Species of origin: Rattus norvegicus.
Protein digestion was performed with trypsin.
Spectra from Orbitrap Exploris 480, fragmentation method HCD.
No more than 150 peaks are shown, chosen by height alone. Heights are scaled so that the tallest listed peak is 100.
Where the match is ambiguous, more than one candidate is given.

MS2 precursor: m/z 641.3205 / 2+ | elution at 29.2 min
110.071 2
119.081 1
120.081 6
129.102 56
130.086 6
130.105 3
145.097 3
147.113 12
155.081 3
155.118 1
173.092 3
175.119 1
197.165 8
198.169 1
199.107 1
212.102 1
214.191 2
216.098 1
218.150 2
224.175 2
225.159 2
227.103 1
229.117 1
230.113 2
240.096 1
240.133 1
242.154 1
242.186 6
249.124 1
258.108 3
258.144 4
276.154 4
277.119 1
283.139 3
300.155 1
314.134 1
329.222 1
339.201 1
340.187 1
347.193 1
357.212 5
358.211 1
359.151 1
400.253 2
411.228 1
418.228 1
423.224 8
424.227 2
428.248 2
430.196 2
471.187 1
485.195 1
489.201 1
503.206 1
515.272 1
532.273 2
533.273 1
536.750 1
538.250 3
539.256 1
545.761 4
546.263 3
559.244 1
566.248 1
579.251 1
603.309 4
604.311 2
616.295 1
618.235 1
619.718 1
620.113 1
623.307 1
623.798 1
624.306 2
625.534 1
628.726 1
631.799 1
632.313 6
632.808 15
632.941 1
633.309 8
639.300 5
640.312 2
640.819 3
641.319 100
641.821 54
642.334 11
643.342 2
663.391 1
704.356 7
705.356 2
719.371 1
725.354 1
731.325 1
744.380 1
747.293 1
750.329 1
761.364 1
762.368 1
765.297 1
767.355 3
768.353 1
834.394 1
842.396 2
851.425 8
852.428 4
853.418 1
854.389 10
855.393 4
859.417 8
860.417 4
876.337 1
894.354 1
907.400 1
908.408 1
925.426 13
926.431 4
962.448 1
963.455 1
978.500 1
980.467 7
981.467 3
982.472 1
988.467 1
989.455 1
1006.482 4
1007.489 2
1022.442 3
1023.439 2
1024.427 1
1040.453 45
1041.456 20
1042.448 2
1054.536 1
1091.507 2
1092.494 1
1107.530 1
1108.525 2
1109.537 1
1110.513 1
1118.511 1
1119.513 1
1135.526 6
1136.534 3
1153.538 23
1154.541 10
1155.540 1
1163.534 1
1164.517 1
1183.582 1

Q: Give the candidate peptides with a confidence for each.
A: KIDASQTDFEK
Confidence: 99%

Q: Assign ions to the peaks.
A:
| m/z | ion |
|---|---|
| 147.113 | y1 |
| 276.154 | y2 |
| 423.224 | y3 |
| 538.250 | y4 |
| 639.300 | y5 |
| 767.355 | y6 |
| 854.389 | y7 |
| 925.426 | y8 |
| 1040.453 | y9 |
| 1153.538 | y10 |
| 242.186 | b2 |
| 357.212 | b3 |
| 428.248 | b4 |
| 258.144 | b5 2+ |
| 744.380 | b7 |
| 859.417 | b8 |
| 1006.482 | b9 |
| 1135.526 | b10 |
| 129.102 | y1-H2O |
| 130.086 | y1-NH3 |
| 750.329 | y6-NH3 |
| 1022.442 | y9-H2O |
| 224.175 | b2-H2O |
| 225.159 | b2-NH3 |
| 339.201 | b3-H2O |
| 340.187 | b3-NH3 |
| 411.228 | b4-NH3 |
| 842.396 | b8-NH3 |
| 988.467 | b9-H2O |
| 989.455 | b9-NH3 |
| 214.191 | a2 |
| 329.222 | a3 |
| 400.253 | a4 |
| 1107.530 | a10 |
| 632.313 | parent-H2O 2+ |
| 632.808 | parent-NH3 2+ |
| 641.319 | parent 2+ |
| 212.102 | internal-QT-H2O |
| 216.098 | internal-SQ |
| 229.117 | internal-ID |
| 230.113 | internal-QT |
| 249.124 | internal-FE-CO |
| 277.119 | internal-FE |
| 300.155 | internal-IDA |
| 120.081 | imm F |
| 130.105 | y1-H2O isotope |
| 424.227 | y3 isotope |
| 539.256 | y4 isotope |
| 633.309 | parent-NH3 2+ isotope |
| 641.821 | parent 2+ isotope |
| 768.353 | y6 isotope |
| 855.393 | y7 isotope |
| 860.417 | b8 isotope |
| 926.431 | y8 isotope |
| 1007.489 | b9 isotope |
| 1023.439 | y9-H2O isotope |
| 1041.456 | y9 isotope |
| 1136.534 | b10 isotope |
| 1154.541 | y10 isotope |
| 1155.540 | y10 2nd isotope |
Apparently also in the isolation window: ATQEFTANAEAK (2+), giving b2 173.092, y2 218.150, y3 347.193, y4 418.228, b4 430.196, y5 532.273, y6 603.309, y7 704.356, y8 851.425, y9 980.467, y10 1108.525